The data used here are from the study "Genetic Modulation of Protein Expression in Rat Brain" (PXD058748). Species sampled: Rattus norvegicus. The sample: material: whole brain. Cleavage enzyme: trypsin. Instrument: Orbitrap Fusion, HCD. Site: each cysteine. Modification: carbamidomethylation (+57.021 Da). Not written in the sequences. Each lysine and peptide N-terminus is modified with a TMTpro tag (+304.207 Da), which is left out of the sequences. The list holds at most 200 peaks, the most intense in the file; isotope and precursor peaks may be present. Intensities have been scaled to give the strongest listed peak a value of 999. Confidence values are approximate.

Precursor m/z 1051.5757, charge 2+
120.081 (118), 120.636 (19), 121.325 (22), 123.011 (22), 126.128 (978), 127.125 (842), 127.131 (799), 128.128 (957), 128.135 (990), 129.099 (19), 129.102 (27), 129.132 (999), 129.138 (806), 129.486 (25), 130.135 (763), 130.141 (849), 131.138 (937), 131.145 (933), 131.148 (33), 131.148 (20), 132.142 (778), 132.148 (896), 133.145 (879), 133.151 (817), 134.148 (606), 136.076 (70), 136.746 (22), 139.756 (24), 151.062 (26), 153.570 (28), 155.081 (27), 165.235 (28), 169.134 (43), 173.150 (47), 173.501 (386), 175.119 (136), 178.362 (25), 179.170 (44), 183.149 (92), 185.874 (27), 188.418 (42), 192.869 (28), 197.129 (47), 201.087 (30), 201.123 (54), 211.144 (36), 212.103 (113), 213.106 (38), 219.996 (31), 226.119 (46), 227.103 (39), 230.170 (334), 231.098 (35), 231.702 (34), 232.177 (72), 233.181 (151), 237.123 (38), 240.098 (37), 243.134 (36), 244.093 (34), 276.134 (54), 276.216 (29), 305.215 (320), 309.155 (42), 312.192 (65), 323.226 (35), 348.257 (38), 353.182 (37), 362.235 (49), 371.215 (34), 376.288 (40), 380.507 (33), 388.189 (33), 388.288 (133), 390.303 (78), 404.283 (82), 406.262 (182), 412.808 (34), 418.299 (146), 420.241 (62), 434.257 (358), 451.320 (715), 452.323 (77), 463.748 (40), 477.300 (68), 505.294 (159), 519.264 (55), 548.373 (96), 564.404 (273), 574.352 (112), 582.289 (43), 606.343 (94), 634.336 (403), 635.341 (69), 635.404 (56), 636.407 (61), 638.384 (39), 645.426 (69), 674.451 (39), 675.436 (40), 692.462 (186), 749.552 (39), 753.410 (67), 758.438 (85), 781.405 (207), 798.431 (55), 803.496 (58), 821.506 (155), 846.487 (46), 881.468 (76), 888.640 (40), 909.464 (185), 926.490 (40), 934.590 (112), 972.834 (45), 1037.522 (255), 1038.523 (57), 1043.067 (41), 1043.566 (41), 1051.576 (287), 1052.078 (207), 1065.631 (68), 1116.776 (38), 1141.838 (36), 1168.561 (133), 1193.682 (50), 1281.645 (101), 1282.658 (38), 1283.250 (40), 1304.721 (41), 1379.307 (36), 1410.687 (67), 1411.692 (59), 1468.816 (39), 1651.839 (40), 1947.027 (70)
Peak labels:
mz,ion
451.320,y1
564.404,y2
692.462,y3
821.506,y4
934.590,y5
1065.631,y6
1193.682,y7
1468.816,y9
434.257,b1
505.294,b2
634.336,b3
781.405,b4
909.464,b5
1037.522,b6
1168.561,b7
1281.645,b8
1410.687,b9
1651.839,b11
674.451,y3-H2O
675.436,y3-NH3
803.496,y4-H2O
1304.721,y8-NH3
406.262,a1
477.300,a2
606.343,a3
753.410,a4
881.468,a5
1043.067,p-NH3^2+
1051.576,p^2+
201.087,int AE
243.134,int LE
276.134,int FQ
120.081,immonium F
305.215,intact tag
126.128,reporter
127.125,reporter
127.131,reporter
128.128,reporter
128.135,reporter
129.132,reporter
129.138,reporter
130.135,reporter
130.141,reporter
131.138,reporter
131.145,reporter
131.148,reporter
131.148,reporter
132.142,reporter
132.148,reporter
133.145,reporter
133.151,reporter
134.148,reporter
452.323,y1 13C
635.341,b3 13C
1038.523,b6 13C
1043.566,p-NH3^2+ 13C
1052.078,p^2+ 13C
1282.658,b8 13C
1411.692,b9 13C
Peptide matches:
  EAEFQQMLEQLK: 0.99
PTMs: only the fixed ones
Elemental formula: C81[13C]14H154N18[15N]4O28S
Mass error: -0.3 ppm
Matched intensity: 81%
Bond coverage: 11 of 11
Measured neutral mass: 2101.137 Da
Order taken from the database: none